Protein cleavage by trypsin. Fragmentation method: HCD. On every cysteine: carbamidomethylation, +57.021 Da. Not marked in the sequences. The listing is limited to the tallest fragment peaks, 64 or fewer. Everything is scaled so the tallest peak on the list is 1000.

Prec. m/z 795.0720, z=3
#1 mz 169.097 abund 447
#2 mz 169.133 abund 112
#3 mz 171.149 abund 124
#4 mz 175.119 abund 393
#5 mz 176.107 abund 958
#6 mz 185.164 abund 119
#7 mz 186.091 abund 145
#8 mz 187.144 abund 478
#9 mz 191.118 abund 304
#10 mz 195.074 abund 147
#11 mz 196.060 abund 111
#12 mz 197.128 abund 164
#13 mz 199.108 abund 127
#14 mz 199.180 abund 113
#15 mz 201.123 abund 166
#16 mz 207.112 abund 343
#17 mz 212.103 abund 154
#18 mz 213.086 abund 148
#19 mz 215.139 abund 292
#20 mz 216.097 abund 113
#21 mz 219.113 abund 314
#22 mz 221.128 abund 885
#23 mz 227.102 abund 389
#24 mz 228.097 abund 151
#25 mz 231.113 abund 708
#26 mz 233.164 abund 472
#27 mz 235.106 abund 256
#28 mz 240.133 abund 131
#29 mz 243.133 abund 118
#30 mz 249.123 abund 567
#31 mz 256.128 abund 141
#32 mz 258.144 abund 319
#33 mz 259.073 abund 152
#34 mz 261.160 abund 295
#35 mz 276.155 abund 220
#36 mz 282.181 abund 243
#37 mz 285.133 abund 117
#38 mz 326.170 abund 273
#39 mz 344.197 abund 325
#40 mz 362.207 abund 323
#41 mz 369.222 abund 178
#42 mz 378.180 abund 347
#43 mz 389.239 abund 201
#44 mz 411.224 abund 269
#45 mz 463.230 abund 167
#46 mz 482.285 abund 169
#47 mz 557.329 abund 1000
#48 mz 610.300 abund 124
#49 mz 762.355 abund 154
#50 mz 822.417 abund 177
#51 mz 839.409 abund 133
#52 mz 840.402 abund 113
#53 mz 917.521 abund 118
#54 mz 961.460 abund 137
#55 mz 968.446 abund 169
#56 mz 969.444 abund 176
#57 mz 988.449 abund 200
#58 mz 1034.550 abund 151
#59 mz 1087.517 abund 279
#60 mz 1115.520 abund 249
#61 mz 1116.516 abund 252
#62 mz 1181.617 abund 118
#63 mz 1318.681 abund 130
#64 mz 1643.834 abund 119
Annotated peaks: y2 +EK (276.16), y3 +L (389.24), y5 +PA (557.33), y9 (1034.55), y10 +F (1181.62), y11 +H (1318.68), y14 +PEV (1643.83), y14 2+ (822.42), b2 +FT (249.12), y2-H2O (258.14), b2-H2O (231.11), b3-H2O (378.18), a2 (221.13), int PAL (282.18), int VPE (326.17), int PALE (411.22), int PEVH (463.23), int PEVHF (610.30)
Peptide call: FTFASSVPEVHFSQYVPALEK
Chance of being right: 90%
PTMs: none; Monoisotopic mass: 2382.1896 Da; Intensity explained: 37%